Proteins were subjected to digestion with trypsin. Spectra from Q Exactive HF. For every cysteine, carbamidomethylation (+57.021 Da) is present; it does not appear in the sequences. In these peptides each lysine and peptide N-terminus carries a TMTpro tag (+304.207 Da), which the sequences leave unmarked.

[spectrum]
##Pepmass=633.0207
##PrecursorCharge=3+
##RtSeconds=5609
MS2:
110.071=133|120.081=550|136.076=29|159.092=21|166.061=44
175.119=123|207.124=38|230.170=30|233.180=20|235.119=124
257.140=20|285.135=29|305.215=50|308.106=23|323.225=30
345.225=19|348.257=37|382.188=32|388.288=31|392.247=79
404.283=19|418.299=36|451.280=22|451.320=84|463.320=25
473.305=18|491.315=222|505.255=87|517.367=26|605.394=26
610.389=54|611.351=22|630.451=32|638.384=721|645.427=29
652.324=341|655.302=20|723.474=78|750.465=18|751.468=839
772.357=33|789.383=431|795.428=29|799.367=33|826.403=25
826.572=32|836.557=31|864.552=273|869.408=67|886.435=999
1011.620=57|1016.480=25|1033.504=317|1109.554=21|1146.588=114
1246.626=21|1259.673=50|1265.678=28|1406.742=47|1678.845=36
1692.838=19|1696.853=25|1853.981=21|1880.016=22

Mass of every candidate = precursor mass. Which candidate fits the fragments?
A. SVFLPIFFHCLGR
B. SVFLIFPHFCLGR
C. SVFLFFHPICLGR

SVFLIFPHFCLGR, labeled B. Matched ions (b and y): 11 for A, 16 for B and 10 for C.

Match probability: 0.99
Peaks accounted for:
- y1, 175.119
- y3, 345.225
- y4, 505.255
- y5, 652.324
- y6, 789.383
- y7, 886.435
- y8, 1033.504
- y9, 1146.588
- y10, 1259.673
- y11, 1406.742
- b1, 392.247
- b2, 491.315
- b3, 638.384
- b4, 751.468
- b5, 864.552
- b6, 1011.620
- y6-NH3, 772.357
- y7-NH3, 869.408
- y8-NH3, 1016.480
- b2-H2O, 473.305
- a2, 463.320
- a3, 610.389
- a4, 723.474
- a5, 836.557
- internal PH-CO, 207.124
- internal PH, 235.119
- internal HF-CO, 257.140
- internal HF, 285.135
- internal FC, 308.106
- internal FPH, 382.188
- internal PHFCL, 655.302
- imm. H, 110.071
- imm. F, 120.081
- intact tag, 305.215